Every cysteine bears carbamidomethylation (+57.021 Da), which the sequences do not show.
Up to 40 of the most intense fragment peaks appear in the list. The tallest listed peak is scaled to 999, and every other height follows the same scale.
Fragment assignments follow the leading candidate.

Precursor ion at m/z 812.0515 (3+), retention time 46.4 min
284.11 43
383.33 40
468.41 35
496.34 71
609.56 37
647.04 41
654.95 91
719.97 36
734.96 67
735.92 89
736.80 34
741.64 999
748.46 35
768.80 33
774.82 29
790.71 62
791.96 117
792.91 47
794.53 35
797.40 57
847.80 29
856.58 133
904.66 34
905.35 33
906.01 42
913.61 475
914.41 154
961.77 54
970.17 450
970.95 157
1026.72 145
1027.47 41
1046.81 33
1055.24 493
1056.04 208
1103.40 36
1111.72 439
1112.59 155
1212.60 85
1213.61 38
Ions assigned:
mz,ion
654.95,y9++
734.96,y10++ +C
791.96,y11++ +N
856.58,y12++ +E
913.61,y13++ +N
970.17,y14++ +L
1026.72,y15++ +L
1055.24,y16++ +G
1111.72,y17++ +I
741.64,y17+++
383.33,b4
496.34,b5 +L
468.41,a5
Match: IVIGLLNENCPHYCEYFHR
Probability correct: 0.99
PTMs: only the fixed ones; Calculated monoisotopic mass: 2433.1358 Da; Precursor error: -1.3 ppm; Explained intensity: 68%; Cleavages seen: 9 of 18; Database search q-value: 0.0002; From protein: Cyclophilin-like protein, putative (Tb09.211.4880, Q38D22); Position in protein: 173-191; Protein's organism: Trypanosoma brucei; Residues whose order the peaks leave open: I1-V2, P11-R19

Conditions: The sample analysed here came from Trypanosoma brucei brucei TREU927. Sample conditions: strain: TREU927; material: affinity-purified mitoribosomal small subunit assembly intermediate. The digestion used trypsin. Spectrometer: LTQ Orbitrap Elite. Fragment m/z values are accurate only to about 0.5.